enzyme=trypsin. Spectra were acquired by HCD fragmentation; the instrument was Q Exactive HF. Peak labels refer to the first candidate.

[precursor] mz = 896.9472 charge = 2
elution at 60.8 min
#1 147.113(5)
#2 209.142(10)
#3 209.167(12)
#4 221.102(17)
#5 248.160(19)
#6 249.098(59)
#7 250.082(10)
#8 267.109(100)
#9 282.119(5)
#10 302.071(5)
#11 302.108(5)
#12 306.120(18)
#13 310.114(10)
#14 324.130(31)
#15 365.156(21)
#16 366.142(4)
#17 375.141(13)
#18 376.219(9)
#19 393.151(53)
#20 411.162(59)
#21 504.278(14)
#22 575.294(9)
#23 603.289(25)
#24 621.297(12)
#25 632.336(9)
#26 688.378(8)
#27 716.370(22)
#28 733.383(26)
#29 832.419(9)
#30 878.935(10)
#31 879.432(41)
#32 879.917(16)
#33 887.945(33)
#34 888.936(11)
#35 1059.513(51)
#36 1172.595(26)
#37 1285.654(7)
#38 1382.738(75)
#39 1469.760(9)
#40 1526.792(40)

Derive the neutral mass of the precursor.
1791.880 Da, calculated as (m/z − 1.00728) × 2.

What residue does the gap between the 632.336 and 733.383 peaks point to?
The two peaks differ by 101.047; this matches threonine (T), residue mass 101.048.

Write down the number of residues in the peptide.
It has 15 residues.

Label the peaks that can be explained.
y1 at 147.113, y2 at 248.160, y3 at 376.219, y4 at 504.278, y5 at 632.336, y6 at 733.383, y8 at 1059.513, y9 at 1172.595, y11 at 1382.738, y12 at 1469.760, y13 at 1526.792, y14^2 at 832.419, b2 at 267.109, b3 at 324.130, b4 at 411.162, b6 at 621.297, b2-H2O at 249.098, b3-H2O at 306.120, b4-H2O at 393.151, b6-H2O at 603.289, b7-H2O at 716.370, b8-H2O at 879.432, parent-H2O^2 at 887.945, internal HGS at 282.119

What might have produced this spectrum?
EHGSPLLYYTQQQTK
Certainty: 0.99
Competing matches: -